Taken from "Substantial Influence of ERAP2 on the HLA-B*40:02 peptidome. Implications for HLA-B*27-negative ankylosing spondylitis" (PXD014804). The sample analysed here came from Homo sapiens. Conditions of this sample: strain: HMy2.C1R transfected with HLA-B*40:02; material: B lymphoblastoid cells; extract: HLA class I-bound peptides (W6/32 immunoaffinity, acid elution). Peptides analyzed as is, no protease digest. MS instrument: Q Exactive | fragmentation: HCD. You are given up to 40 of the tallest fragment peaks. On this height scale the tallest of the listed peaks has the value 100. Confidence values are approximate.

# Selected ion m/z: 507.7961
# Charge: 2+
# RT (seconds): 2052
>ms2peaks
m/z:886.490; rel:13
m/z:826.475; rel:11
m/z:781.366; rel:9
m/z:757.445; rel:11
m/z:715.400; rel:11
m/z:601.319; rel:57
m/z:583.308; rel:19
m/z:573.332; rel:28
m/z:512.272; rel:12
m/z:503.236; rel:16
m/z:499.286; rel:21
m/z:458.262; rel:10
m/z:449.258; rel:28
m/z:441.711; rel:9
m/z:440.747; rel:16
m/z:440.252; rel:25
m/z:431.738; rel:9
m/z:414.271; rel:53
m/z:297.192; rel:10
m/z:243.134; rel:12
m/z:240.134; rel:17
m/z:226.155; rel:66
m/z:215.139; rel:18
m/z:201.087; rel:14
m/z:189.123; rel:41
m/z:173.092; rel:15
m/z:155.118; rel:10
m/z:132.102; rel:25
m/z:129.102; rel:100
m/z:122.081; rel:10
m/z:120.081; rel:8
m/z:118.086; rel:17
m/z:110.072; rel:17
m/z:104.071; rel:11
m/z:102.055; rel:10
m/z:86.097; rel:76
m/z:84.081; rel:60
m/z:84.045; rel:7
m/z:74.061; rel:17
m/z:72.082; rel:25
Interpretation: KEETIPKAV (confidence 0.99)
Modified residues: none | Elemental formula: C45H79N11O15 | Theoretical neutral mass: 1013.5757 Da | Mass error: +1.9 ppm | Bonds covered: 5 of 8 | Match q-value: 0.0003 | Source protein: HEAT repeat-containing protein 1 (HEATR1, Q9H583) | Organism: Homo sapiens | Neutral mass: 1013.578 Da | Residues the ladder does not order: E3-I5, P6-K7
Annotated peaks:
L/I immonium 86.097
PK internal 226.155
K-NH3 immonium 84.081
b5 601.319
y4 414.271
y2 189.123
b8++ 449.258
b8-H2O++ 440.252
V immonium 72.082
prec-NH3++ 499.286
b5-H2O 583.308
TI internal 215.139
y1 118.086
b2-H2O 240.134
T immonium 74.061
b8-NH3++ 440.747
y8 886.490
b7 826.475
y7 757.445
E immonium 102.055
PKA internal 297.192
E-H2O immonium 84.045